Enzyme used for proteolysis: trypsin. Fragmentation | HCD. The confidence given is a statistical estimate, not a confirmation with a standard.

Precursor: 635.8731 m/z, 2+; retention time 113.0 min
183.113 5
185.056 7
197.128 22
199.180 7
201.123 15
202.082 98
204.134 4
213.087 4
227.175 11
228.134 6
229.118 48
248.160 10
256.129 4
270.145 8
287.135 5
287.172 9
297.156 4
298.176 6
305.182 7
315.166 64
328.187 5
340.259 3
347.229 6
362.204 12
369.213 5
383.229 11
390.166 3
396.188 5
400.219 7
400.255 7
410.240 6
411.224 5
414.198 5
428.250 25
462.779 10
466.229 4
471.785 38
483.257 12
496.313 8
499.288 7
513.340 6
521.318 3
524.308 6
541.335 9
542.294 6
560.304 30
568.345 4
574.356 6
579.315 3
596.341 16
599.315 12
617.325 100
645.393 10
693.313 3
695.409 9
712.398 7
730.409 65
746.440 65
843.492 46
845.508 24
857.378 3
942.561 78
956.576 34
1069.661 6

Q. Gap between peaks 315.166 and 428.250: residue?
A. The peaks are 113.084 apart, matching leucine or isoleucine (L/I) with residue mass 113.084.

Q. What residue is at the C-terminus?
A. Residue: lysine (K).

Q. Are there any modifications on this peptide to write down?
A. Nope.

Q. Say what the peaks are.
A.
b(2)-NH3	185.06
IL-CO internal	199.18
b(2)	202.08
y(2)	204.13
IL internal	227.18
NI internal	228.13
GPT internal	256.13
a(3)	287.17
b(3)-H2O	297.16
y(3)	305.18
b(3)	315.17
ILL internal	340.26
y(4)	362.20
IGPT internal	369.21
a(4)	400.26
b(4)-H2O	410.24
b(4)-NH3	411.22
PTGTG internal	414.20
b(4)	428.25
a(5)	513.34
b(5)-NH3	524.31
b(5)	541.34
y(6)-H2O	542.29
y(6)	560.30
y(7)-H2O	599.32
y(7)	617.33
y(8)-H2O	712.40
y(8)	730.41
y(9)	843.49
y(10)	956.58
y(11)	1069.66

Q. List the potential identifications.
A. SNILLIGPTGTGK
Assignment confidence: 99%
Other contenders: none
Likely interfering peptide: LDVPVTANIVTK [z=2] - b(2) 229.12, y(2) 248.16, b(3) 328.19, y(3) 347.23, y(5) 574.36, y(6) 645.39, y(7) 746.44, y(8) 845.51, y(9) 942.56